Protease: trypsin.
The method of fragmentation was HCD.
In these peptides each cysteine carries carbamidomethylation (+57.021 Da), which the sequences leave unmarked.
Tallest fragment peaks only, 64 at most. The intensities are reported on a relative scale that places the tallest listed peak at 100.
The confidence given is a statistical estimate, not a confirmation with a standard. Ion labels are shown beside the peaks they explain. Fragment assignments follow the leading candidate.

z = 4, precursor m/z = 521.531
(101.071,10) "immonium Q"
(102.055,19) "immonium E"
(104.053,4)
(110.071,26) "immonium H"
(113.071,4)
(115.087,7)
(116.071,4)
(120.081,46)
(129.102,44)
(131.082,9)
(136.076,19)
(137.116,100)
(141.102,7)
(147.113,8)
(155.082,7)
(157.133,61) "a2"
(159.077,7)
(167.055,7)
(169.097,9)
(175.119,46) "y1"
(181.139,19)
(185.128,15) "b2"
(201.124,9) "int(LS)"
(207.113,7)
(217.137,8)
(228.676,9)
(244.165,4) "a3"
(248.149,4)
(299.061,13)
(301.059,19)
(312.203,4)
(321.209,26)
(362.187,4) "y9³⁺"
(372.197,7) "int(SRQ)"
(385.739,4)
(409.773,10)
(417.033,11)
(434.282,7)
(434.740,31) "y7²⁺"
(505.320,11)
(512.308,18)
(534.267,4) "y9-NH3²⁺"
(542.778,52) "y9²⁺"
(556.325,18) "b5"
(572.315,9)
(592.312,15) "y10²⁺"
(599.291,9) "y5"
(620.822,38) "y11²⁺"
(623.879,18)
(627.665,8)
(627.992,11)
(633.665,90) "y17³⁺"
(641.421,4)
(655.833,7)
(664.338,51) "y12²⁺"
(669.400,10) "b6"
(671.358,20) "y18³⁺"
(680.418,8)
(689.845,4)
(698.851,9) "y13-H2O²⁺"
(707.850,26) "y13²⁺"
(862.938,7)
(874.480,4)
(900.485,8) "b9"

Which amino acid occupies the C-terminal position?
Arginine, symbol R.

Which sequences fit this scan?
ALSRQLSSGVSEIRHTADR
Assignment confidence: confident

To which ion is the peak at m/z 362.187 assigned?
m/z 362.187 is identified as y9³⁺, representing the last 9 residues (SEIRHTADR), charge 3+.

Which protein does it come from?
Heat shock protein beta-1 (HSPB1, P04792), residues 76 to 94.